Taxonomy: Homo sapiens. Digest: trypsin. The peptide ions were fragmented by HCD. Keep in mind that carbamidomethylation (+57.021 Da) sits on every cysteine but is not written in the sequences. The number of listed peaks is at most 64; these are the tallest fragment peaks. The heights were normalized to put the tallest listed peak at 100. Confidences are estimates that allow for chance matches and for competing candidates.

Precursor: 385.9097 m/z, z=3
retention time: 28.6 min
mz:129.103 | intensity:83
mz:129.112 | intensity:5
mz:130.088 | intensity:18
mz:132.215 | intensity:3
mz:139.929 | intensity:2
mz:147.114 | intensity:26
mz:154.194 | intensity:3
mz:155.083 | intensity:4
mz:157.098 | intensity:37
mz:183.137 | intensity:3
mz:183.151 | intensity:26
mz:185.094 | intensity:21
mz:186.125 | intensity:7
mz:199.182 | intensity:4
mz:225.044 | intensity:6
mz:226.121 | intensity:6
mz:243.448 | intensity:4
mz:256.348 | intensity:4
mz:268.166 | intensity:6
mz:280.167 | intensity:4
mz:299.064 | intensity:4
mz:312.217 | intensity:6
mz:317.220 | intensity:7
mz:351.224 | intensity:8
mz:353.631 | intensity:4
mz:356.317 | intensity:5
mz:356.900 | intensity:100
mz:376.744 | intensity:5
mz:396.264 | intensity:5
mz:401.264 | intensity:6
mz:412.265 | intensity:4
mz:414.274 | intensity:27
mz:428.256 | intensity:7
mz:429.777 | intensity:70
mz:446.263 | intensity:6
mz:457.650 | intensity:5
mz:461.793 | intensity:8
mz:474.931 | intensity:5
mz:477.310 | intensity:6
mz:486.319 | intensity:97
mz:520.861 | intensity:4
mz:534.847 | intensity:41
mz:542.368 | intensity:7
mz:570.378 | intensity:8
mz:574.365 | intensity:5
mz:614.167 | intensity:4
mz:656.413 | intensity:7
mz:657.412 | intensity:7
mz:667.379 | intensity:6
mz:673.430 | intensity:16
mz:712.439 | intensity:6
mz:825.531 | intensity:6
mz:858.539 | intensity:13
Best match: SPLGKVKEAVK - 99%
PTMs: none; Bond coverage: 9 of 10; From protein: Aldo-keto reductase family 1 member B10 (AKR1B10, O60218); Location: 23-33; Species: Homo sapiens; Neutral mass: 1154.707 Da; Order taken from the database: A9-V10
Marked peaks: 129.103: y1-H2O | 130.088: y1-NH3 | 147.114: y1 | 157.098: a2 | 185.094: b2 | 186.125: int(GK) | 268.166: int(PLG) | 280.167: b3-H2O | 317.220: y3 | 356.900: y10+++ | 396.264: int(PLGK) | 401.264: y7++ | 428.256: y4-H2O | 429.777: y8++ | 446.263: y4 | 477.310: y9-H2O++ | 486.319: y9++ | 534.847: y10++ | 574.365: y5 | 656.413: y6-NH3 | 673.430: y6 | 858.539: y8